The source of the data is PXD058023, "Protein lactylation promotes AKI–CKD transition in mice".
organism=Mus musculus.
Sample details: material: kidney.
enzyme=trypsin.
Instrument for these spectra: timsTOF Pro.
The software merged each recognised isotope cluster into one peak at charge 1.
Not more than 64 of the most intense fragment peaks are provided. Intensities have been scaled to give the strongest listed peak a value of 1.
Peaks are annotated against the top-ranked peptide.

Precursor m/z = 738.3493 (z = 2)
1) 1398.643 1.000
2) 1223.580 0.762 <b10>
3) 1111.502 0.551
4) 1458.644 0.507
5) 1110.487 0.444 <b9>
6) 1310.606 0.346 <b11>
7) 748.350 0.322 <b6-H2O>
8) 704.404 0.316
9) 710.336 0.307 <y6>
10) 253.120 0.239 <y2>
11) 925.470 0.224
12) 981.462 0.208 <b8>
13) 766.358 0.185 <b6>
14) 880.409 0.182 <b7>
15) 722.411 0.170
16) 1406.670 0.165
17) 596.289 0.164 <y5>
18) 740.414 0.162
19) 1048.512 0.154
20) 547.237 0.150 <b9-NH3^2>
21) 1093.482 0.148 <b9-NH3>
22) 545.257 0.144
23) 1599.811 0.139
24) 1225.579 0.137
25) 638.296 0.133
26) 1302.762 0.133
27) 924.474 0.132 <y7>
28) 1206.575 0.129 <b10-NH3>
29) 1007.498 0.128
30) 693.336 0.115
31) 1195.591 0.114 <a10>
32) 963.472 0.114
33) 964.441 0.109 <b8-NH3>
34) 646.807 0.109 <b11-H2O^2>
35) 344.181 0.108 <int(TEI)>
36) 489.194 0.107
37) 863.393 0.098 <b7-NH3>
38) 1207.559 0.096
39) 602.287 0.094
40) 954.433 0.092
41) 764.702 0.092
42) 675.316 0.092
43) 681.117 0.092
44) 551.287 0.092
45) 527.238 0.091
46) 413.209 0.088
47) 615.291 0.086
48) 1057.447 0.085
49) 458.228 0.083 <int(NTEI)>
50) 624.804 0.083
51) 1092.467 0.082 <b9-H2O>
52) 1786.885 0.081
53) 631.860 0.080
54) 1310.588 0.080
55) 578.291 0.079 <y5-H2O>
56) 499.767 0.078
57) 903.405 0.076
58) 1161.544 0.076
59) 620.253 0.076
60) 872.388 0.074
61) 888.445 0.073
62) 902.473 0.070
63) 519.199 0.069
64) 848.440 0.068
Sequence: SESTFK[+86.0368]NTEISF (prob. 90%)
Modifications: hydroxyisobutyrylation on K6; Molecular formula: C65H98N14O25; Monoisotopic mass: 1474.6828 Da; Error: +0.9 ppm; Intensity explained: 41%; Backbone bonds with an ion: 7 of 11; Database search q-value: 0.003; Species: Mus musculus; Specificity: one end was not made by the enzyme